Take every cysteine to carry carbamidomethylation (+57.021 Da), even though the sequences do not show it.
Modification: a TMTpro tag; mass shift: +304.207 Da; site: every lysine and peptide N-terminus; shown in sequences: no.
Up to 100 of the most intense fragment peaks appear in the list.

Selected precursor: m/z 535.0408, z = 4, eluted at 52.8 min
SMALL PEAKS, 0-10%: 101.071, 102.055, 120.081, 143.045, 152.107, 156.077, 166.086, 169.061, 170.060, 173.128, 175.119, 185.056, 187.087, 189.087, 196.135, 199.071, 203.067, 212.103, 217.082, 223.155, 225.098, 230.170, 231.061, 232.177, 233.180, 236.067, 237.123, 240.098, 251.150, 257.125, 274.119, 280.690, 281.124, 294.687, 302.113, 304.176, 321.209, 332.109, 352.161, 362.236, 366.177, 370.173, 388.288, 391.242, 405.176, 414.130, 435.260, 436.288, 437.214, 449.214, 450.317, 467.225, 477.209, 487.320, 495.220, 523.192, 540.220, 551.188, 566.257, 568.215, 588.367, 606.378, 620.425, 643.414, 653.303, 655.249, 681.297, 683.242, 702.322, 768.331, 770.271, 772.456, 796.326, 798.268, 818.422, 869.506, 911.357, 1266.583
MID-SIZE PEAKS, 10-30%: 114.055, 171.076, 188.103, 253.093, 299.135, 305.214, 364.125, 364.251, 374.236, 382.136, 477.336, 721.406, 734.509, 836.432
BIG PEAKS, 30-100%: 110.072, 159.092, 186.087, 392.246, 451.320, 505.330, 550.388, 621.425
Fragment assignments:
* 451.320 = y1+ +K
* 550.388 = y2+ +V
* 621.425 = y3+ +A
* 734.509 = y4+ +L
* 436.288 = y5++ +H
* 392.246 = b1+ +S
* 505.330 = b2+ +L
* 606.378 = b3+ +T
* 721.406 = b4+ +N[Deamidated]
* 836.432 = b5+ +D
* 1266.583 = b8+ +WED
* 702.322 = b9++ +H
* 487.320 = b2-H2O+
* 588.367 = b3-H2O+
* 818.422 = b5-H2O+
* 364.251 = a1+
* 477.336 = a2+
* 189.087 = int. TN[Deamidated]-CO
* 199.071 = int. TN[Deamidated]-H2O
* 203.067 = int. N[Deamidated]D-CO
* 217.082 = int. TN[Deamidated]
* 223.155 = int. HL-CO
* 225.098 = int. DH-CO
* 231.061 = int. N[Deamidated]D
* 251.150 = int. HL
* 253.093 = int. DH
* 274.119 = int. DW-CO
* 302.113 = int. DW
* 332.109 = int. TN[Deamidated]D
* 364.125 = int. EDH-H2O
* 366.177 = int. DHL
* 382.136 = int. EDH
* 437.214 = int. DHLA
* 495.220 = int. EDHL
* 568.215 = int. WEDH
* 102.055 = imm. E
* 110.072 = imm. H
* 159.092 = imm. W
* 305.214 = intact tag
Best hit: SLTN[Deamidated]DWEDHLAVK, 0.99
Theoretical neutral mass: 2136.1348 Da; Error: -0.3 ppm; Cleavages seen: 10 of 12; Neutral mass: 2136.134 Da; Order not shown by the fragments: W6-D8

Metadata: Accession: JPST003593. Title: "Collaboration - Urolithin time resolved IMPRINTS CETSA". organism=Homo sapiens. Time-resolved IMPRINTS-CETSA was used to profile changes in protein thermal stability and abundance in HEK293 cells treated with urolithin. Cells from three biological replicates treated with DMSO or urolithin for 30 min, 2 h, 6 h and 12 h were heated and multiplexed with TMT16 labels, and each multiplex was fractionated before LC-MS. Experimental condition: strain: HEK293; material: cells; fraction: 8. Proteolysis: trypsin. Instrument = Q Exactive; fragmentation = HCD.